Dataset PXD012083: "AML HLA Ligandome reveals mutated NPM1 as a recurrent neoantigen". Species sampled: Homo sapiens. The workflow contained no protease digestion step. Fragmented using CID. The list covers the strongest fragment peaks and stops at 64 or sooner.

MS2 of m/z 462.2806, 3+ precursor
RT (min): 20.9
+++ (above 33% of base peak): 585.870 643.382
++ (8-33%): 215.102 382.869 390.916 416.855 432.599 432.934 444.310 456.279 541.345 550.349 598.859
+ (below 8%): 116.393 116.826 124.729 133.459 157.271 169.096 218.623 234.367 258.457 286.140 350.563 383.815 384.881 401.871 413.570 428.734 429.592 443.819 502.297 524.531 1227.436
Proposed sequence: VDAGGKVKKGNLKA, 90%
PTMs: none
Chemical formula: C60H109N19O18
Share of listed intensity explained: 58%
Cleavages seen: 4 of 13
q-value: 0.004
Protein match: Large ribosomal subunit protein eL6 (RPL6, Q02878)
Location: 21-34
Measured neutral mass: 1383.820 Da
Stretches of unproven order: G4-K9, G10-A14
Ion assignments:
- y12^2, 585.870
- y13^2, 643.382
- y12^3, 390.916
- p-H2O^3, 456.279
- y11^2, 550.349
- b2, 215.102
- y5, 502.297
- b3, 286.140